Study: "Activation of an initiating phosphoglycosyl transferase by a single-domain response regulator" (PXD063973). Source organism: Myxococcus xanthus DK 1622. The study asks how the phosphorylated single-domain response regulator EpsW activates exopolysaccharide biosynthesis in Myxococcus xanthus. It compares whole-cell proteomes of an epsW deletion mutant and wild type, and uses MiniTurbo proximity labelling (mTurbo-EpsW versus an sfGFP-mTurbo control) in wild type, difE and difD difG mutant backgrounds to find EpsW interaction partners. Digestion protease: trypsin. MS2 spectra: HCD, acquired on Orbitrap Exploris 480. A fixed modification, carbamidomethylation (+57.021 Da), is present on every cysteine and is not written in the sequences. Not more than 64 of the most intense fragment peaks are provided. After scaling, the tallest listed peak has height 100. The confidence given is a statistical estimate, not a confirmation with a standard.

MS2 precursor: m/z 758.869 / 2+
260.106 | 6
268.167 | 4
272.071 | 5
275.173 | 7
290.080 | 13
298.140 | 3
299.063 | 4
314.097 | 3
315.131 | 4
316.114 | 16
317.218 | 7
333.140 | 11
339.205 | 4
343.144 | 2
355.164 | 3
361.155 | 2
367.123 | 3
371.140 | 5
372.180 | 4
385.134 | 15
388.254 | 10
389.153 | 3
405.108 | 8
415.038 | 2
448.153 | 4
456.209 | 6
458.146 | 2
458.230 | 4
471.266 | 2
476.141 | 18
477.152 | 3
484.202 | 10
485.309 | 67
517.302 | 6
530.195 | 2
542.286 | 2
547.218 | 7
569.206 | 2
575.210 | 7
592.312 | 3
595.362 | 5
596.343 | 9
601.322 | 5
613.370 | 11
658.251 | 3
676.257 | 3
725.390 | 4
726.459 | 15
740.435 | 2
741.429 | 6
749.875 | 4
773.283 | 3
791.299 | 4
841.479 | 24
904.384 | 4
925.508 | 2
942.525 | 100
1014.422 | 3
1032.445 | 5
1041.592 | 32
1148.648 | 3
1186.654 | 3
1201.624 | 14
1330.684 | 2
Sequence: ADECVTDLQPAVAK
Estimated probability: 99%
Not ruled out: n/a
Elemental formula: C63H105N17O24S
Intensity explained: 76%
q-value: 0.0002
Taxon: Myxococcus xanthus
Peptide ends: one end was not made by the enzyme
Peak identities: 317.22 is y3, 388.25 is y4, 485.31 is y5, 613.37 is y6, 726.46 is y7, 841.48 is y8, 942.53 is y9, 1041.59 is y10, 1201.62 is y11, 601.32 is y11^2+, 1330.68 is y12, 316.11 is b3, 476.14 is b4, 575.21 is b5, 676.26 is b6, 791.30 is b7, 904.38 is b8, 1032.45 is b9, 596.34 is y6-NH3, 925.51 is y9-NH3, 592.31 is y11-H2O^2+, 658.25 is b6-H2O, 773.28 is b7-H2O, 1014.42 is b9-H2O, 448.15 is a4, 547.22 is a5, 749.88 is precursor-H2O^2+, 260.11 is int(CV), 268.17 is int(PAV), 272.07 is int(EC-H2O), 290.08 is int(EC), 339.21 is int(LQP), 343.14 is int(CVT-H2O), 361.16 is int(CVT), 405.11 is int(DEC)